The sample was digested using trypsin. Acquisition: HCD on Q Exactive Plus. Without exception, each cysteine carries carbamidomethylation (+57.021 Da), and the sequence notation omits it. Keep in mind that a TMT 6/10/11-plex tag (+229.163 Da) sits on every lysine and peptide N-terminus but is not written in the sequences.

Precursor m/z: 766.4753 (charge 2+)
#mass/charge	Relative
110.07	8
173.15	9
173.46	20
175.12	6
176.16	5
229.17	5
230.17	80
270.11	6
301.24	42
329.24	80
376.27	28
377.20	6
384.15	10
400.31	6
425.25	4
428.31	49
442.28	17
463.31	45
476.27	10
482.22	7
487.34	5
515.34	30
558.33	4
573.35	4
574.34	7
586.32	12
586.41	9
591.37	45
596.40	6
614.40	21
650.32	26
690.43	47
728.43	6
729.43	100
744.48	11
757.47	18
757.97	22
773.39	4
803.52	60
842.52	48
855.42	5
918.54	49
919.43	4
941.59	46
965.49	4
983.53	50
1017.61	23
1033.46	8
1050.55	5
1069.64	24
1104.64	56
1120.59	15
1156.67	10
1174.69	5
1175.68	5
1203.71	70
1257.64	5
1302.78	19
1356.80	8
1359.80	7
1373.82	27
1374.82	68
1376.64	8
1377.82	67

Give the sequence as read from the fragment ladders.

Neutral mass 1530.936 Da (precursor m/z 766.4753, 2+).

Here is the y series, read from the C-terminus and starting from water plus a proton (19.018):
y1 376.27: +357.25 = K(+229.16)
y2 463.31: +87.04 = S
y3 591.37: +128.06 = Q
y4 690.43: +99.06 = V
y5 803.52: +113.09 = L/I
y6 918.54: +115.02 = D
y7 1017.61: +99.07 = V
y8 1104.64: +87.03 = S
y9 1203.71: +99.07 = V
Remainder from the last y ion to MH+: 328.23 = V with the terminal +229.16

b ions read from the N-terminal end; the starting point is a proton (1.007):
b1 329.24: +328.23 = V with the terminal +229.16
b2 428.31: +99.07 = V
b3 515.34: +87.03 = S
b4 614.40: +99.06 = V
b5 729.43: +115.03 = D
b6 842.52: +113.09 = L/I
b7 941.59: +99.07 = V
b8 1069.64: +128.05 = Q
b9 1156.67: +87.03 = S
Last b -> MH+ - H2O (whole peptide): 357.26 = K(+229.16)

The matched peptide reads VVSVDIVQSK and has a calculated mass of 1530.939 Da. Note that the steps do not separate L from I.

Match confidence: near certain
Identified fragments: {"intact tag": 230.17, "a1": 301.24, "b1": 329.24, "y1": 376.27, "a2": 400.31, "b2": 428.31, "y2": 463.31, "a3": 487.34, "b3": 515.34, "y3-18": 573.35, "y3-17": 574.34, "a4": 586.41, "y3": 591.37, "b4-18": 596.40, "b4": 614.40, "y4": 690.43, "b5": 729.43, "p-18(2+)": 757.47, "p-17(2+)": 757.97, "y5": 803.52, "b6": 842.52, "y6": 918.54, "b7": 941.59, "y7": 1017.61, "b8": 1069.64, "y8": 1104.64, "b9": 1156.67, "y9": 1203.71}